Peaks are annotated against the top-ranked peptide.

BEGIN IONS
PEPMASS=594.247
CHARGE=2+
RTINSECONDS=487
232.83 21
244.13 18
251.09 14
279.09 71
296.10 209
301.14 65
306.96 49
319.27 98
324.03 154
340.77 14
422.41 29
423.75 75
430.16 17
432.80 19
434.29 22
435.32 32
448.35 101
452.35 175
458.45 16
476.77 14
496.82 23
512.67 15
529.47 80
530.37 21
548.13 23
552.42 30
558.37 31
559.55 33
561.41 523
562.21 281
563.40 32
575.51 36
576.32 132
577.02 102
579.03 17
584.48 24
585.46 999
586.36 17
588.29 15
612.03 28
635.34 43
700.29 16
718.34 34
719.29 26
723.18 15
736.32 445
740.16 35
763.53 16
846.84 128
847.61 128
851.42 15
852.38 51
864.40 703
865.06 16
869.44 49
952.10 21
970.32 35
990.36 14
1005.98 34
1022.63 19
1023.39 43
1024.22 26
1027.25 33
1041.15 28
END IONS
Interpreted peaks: precursor-18^2 585.46 | y_7 864.40 | y_6 736.32 | a_2 296.10 | b_3 452.35 | b_2 324.03 | y_5 576.32 | y_4 448.35 | y_3 319.27 | y_3-18 301.14 | b_6-17 852.38 | b_6 869.44 | b_8-18 1023.39 | b_7 970.32 | b_5 740.16 | y_6-18 718.34 | y_5-18 558.37 | b_8-18 M+1 1024.22 | b_3-18 434.29
Best candidate: C[+57.0215]YQC[+57.0215]QETAK, probability 0.99
Formula: C47H74N14O18S2
Calculated monoisotopic mass: 1186.4747 Da
Cleavages seen: 6 of 8
Protein match: Hydroxylamine reductase (hcp_2, A0A136WGP4)
Residues: 5-13
Precursor neutral mass: 1186.479 Da
Residues the ladder does not order: C1-Y2, A8-K9

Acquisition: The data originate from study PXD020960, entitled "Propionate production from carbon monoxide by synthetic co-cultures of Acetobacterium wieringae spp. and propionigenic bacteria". The study covers Acetobacterium wieringae and Anaerotignum neopropionicum DSM 3847. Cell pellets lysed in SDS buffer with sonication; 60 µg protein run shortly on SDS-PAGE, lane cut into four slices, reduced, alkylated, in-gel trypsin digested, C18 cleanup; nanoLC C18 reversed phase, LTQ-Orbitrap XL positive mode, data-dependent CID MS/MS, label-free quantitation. Recorded for this sample: strain: Acetobacterium wieringae strain JM + Anaerotignum neopropionicum DSM 3847; material: cell pellet; treatment: carbon monoxide with 20 mM acetate; medium: basal medium with 1 mM formate, 0.1 g/L yeast extract, 20 mM acetate, CO/N2/CO2 (50:30:20) headspace; time: day 4; extract: SDS lysate, in-gel trypsin digest; fraction: gel slice 2. Proteolytic enzyme: trypsin. Frag. method: CID. Fragment m/z values are accurate only to about 0.5.